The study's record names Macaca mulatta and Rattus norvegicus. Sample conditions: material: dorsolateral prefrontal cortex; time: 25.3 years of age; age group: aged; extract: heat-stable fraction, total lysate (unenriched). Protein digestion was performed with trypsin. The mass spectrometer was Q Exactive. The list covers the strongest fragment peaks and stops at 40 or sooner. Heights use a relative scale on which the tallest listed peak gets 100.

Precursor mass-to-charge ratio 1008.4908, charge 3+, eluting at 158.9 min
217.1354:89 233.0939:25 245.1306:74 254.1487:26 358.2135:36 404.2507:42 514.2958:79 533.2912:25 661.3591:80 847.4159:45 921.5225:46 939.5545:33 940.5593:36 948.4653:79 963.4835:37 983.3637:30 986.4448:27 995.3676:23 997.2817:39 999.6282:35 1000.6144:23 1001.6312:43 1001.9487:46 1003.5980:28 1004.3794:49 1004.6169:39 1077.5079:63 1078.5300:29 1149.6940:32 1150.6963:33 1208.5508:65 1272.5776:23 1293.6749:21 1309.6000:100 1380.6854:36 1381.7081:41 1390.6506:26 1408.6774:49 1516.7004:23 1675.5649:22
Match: MLLADQGQSWKEEVVTMETWQEGSLK
Chance of being right: 0.90
Elemental formula: C132H207N33O44S2
Matched intensity: 48%
Backbone bonds with an ion: 12 of 25
Observed mass: 3022.451 Da
Stretches of unproven order: M1-L2, A4-E13, G23-K26
Assignments:
ion	m/z
y11	1309.6000
a2	217.1354
y6	661.3591
y8	948.4653
b2	245.1306
y10	1208.5508
y9	1077.5079
y12	1408.6774
y7	847.4159
y4	404.2507
b3	358.2135
y12-H2O	1390.6506
internal TM	233.0939
y5	533.2912
b13	1516.7004